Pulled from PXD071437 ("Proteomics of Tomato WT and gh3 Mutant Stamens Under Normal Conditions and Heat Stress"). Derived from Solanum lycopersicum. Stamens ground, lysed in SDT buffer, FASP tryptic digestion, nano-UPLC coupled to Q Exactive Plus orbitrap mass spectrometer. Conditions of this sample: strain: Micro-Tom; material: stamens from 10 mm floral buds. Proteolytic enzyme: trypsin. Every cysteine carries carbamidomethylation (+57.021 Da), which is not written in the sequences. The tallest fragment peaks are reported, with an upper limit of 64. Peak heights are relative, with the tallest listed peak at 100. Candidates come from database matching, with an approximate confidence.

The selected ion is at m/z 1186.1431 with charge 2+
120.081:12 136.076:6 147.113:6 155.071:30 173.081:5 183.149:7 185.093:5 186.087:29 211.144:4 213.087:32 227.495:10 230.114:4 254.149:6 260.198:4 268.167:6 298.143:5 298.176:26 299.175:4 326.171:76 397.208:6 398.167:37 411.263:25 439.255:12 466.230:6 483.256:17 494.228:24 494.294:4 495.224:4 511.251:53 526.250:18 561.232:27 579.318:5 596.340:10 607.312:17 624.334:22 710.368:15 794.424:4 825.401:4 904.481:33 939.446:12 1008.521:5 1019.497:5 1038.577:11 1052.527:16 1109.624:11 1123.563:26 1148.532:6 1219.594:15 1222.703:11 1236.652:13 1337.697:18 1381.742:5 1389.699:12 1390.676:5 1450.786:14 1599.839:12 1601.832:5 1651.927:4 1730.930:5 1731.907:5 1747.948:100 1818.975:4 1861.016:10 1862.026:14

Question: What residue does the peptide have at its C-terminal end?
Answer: The residue is lysine (K).

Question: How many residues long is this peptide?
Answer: A total of 22 residues.

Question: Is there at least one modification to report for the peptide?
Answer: No, none.

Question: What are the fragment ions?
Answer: 147.113 y(1) +K | 526.250 y(4) +TYD | 710.368 y(6) +AI | 825.401 y(7) +D | 939.446 y(8) +N | 1052.527 y(9) +L | 1123.563 y(10) +A | 1236.652 y(11) +L | 1337.697 y(12) +T | 1450.786 y(13) +L | 1747.948 y(16) +PSL | 1861.016 y(17) +I | 186.087 b(2) +AN | 398.167 b(4) +PD | 511.251 b(5) +I | 624.334 b(6) +I | 1730.930 y(16)-NH3 | 494.228 b(5)-NH3 | 607.312 b(6)-NH3 | 904.481 b(9)-NH3 | 483.256 a(5) | 596.340 a(6) | 183.149 internal IP-CO | 185.093 internal PS | 211.144 internal IP | 213.087 internal PD | 298.176 internal IPS | 326.171 internal PDI | 411.263 internal IIPS | 439.255 internal PDII | 136.076 immonium Y | 1862.026 y(17) 13C

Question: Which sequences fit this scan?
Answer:
#1 ANPDIIPSLLTLALNDAITYDK - 0.99

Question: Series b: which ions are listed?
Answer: b2, b4, b5 and b6.